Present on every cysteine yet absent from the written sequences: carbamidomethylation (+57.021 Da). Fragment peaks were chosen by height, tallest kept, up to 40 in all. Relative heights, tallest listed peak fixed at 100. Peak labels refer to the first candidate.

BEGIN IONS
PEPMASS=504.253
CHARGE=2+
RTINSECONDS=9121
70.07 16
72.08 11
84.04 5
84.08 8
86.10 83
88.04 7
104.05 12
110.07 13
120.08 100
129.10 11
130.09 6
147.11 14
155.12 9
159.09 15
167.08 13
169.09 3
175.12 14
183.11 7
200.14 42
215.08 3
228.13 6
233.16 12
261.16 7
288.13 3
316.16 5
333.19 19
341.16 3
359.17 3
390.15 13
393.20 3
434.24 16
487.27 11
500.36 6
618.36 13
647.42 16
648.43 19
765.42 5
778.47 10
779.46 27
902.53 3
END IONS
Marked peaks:
* 147.11 = y1
* 333.19 = y2
* 434.24 = y3
* 618.36 = y5
* 765.42 = y6
* 390.15 = b3
* 129.10 = y1-H2O
* 130.09 = y1-NH3
* 316.16 = y2-NH3
* 487.27 = y4-H2O
* 84.04 = a1
* 215.08 = a2
* 233.16 = internal FL-CO
* 261.16 = internal FL
* 288.13 = internal TW
* 84.08 = imm. K-NH3
* 86.10 = imm. L/I
* 104.05 = imm. M
* 120.08 = imm. F
* 159.09 = imm. W
What it could be:
  [Gln->pyro-Glu]-QMFLATWK (99%)
Formula: C49H70N10O11S
Theoretical neutral mass: 1006.4946 Da
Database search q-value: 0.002
Protein's organism: Mus musculus
Precursor neutral mass: 1006.491 Da
Residues the ladder does not order: Q1-M2, L4-A5

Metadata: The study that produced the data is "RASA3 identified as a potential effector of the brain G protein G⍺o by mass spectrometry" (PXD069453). The sample was sourced from Mus musculus. Whole brain lysate pretreated with GDP or GTPγS; anti-Gαo or control IgG crosslinked-bead IP; short SDS-PAGE gel plug, in-gel trypsin digestion; nanoACQUITY UPLC C18, Q Exactive Plus DDA HCD. Experimental condition: material: whole brain lysate immunoprecipitate; treatment: control IgG IP; extract: gel plug in-gel tryptic digest. Digestion: trypsin. The instrument used was Q Exactive Plus.